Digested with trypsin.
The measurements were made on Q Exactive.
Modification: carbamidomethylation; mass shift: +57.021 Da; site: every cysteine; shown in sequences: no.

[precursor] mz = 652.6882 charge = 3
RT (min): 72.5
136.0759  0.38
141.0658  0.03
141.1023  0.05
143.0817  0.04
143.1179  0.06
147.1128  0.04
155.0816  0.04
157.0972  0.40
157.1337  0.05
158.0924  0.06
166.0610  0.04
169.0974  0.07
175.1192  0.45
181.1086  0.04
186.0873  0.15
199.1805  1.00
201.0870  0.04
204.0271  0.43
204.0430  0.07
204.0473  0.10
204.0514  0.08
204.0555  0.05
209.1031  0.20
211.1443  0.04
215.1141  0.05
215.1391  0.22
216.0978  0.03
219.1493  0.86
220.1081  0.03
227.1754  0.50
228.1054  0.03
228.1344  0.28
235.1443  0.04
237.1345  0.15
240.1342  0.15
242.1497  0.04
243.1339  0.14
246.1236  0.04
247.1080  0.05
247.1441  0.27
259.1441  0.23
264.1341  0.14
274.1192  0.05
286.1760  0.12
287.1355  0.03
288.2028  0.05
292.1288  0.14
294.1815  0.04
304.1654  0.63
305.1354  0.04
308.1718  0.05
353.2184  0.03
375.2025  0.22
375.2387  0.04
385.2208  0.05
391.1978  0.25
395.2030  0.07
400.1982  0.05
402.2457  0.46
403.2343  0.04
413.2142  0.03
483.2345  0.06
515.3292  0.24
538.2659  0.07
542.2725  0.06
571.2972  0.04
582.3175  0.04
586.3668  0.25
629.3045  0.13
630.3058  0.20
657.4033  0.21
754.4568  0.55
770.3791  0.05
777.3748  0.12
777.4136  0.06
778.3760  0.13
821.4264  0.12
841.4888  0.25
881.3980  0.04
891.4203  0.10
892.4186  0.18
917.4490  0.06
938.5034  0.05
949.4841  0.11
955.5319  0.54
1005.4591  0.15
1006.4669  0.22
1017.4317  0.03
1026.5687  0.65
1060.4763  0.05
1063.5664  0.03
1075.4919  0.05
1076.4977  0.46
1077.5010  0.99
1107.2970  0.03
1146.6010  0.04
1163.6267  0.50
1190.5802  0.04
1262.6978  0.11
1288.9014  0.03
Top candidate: GVFVQYVHANSPAALGGLR
Reliability: near certain, 99%
Modifications: none
Elemental formula: C89H138N26O24
Explained intensity: 43%
Bonds covered: 15 of 18
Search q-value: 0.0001
Order not fixed by the main ion series: G1-V2, Q5-Y6
Assignments: 175.1192 [y1], 288.2028 [y2], 402.2457 [y4], 515.3292 [y5], 586.3668 [y6], 657.4033 [y7], 754.4568 [y8], 841.4888 [y9], 955.5319 [y10], 1026.5687 [y11], 1163.6267 [y12], 582.3175 [y12^2], 1262.6978 [y13], 777.4136 [y15^2], 157.0972 [b2], 304.1654 [b3], 403.2343 [b4], 158.0924 [y1-NH3], 938.5034 [y10-NH3], 1146.6010 [y12-NH3], 385.2208 [b4-H2O], 375.2387 [a4], 228.1344 [int LGG], 240.1342 [int PAA], 242.1497 [int ALG], 308.1718 [int VHA], 353.2184 [int PAAL], 375.2025 [int FVQ], 391.1978 [int VQY], 400.1982 [int YVH], 538.2659 [int FVQY], 136.0759 [imm(Y)]
Likely co-fragmented peptide: LIANNFSFGYR, charge 2, m/z 651.34; its peaks: 227.1754 [b2], 395.2030 [y3], 542.2725 [y4], 629.3045 [y5], 1075.4919 [y9]